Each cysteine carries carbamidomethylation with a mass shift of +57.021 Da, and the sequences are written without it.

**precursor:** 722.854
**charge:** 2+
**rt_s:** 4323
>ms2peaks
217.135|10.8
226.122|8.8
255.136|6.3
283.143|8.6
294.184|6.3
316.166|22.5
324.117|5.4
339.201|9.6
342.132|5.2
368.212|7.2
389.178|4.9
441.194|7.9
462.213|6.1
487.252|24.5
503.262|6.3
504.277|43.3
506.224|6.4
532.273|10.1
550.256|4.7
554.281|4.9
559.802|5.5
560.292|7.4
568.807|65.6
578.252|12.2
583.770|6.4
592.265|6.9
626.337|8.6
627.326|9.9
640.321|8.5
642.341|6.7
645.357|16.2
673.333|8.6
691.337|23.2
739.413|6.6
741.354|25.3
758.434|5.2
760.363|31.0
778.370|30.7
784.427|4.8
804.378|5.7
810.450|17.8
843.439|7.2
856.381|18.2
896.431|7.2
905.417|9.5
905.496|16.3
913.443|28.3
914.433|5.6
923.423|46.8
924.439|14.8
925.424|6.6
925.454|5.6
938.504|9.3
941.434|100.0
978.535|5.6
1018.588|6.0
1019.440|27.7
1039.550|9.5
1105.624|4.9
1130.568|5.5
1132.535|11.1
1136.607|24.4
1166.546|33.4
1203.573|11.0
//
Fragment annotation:
int PQL	339.201
int YPQ	389.178
int PEDV	441.194
b8-H2O^2+	462.213
y4-NH3	487.252
y4	504.277
a5	550.256
int PEDVL	554.281
b5	578.252
b10^2+	583.770
b11^2+	640.321
b6-H2O	673.333
b6	691.337
b7-H2O	760.363
b7	778.370
a8	913.443
b8-H2O	923.423
b8	941.434
b10	1166.546
Peptide: HPEDVLSYPQLF
Conf.: 99%
Not ruled out: nothing close
Elemental formula: C68H97N15O20 | Theoretical neutral mass: 1443.7034 Da | Intensity explained: 46% | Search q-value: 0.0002 | Protein's organism: Homo sapiens | Observed mass: 1443.693 Da | Cleavage: one end was not made by the enzyme

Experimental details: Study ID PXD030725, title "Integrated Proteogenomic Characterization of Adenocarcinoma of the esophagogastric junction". Sampled organism(s): Homo sapiens. Conditions of this sample: material: esophagogastric junction tissue. Digested with trypsin. Instrument: autoflex.